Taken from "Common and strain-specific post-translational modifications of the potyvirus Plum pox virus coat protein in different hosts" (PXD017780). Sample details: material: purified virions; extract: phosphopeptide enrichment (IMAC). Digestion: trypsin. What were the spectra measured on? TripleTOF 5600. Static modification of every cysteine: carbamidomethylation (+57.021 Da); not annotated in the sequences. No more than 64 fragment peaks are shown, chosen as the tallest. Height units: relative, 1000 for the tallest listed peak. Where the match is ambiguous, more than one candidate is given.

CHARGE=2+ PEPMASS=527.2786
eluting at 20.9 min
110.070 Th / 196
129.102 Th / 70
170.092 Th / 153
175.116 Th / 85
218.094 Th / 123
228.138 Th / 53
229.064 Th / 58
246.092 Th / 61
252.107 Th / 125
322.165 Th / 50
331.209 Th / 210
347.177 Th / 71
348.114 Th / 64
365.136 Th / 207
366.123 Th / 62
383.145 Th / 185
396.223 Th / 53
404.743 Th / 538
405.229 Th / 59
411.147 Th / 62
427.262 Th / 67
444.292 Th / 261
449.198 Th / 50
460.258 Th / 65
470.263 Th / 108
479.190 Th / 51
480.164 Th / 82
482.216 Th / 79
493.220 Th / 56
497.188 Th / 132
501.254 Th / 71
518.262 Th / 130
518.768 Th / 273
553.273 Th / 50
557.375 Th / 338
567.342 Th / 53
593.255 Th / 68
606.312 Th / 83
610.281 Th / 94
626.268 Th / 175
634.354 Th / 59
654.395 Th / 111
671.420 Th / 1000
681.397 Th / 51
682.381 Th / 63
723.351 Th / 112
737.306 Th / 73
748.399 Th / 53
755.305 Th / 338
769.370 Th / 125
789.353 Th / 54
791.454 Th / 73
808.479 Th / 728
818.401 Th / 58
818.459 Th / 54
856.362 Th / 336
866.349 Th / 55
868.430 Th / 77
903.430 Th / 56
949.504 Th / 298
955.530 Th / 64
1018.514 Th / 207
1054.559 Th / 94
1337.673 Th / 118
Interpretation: NMHNLLGVR (99%)
Elemental formula: C44H76N16O12S
Calculated mass: 1052.5549 Da
Share of listed intensity explained: 60%
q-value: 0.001
Measured neutral mass: 1052.543 Da
Order taken from the database: G7-V8
Assigned peaks: 671.420 is y6+, 808.479 is y7+, 404.743 is y7++, 557.375 is y5+, 518.768 is p-NH3++, 444.292 is y4+, 331.209 is y3+, 365.136 is b3-H2O+, 110.070 is imm. H, 383.145 is b3+, 497.188 is b4+, 252.107 is internal HN, 218.094 is a2+, 723.351 is b6+, 654.395 is y6-NH3+, 470.263 is y8++, 610.281 is b5+, 175.116 is y1+, 480.164 is b4-NH3+, 791.454 is y7-NH3+, 593.255 is b5-NH3+, 427.262 is y4-NH3+, 366.123 is b3-NH3+, 246.092 is b2+, 229.064 is b2-NH3+, 396.223 is y7-NH3++, 479.190 is b4-H2O+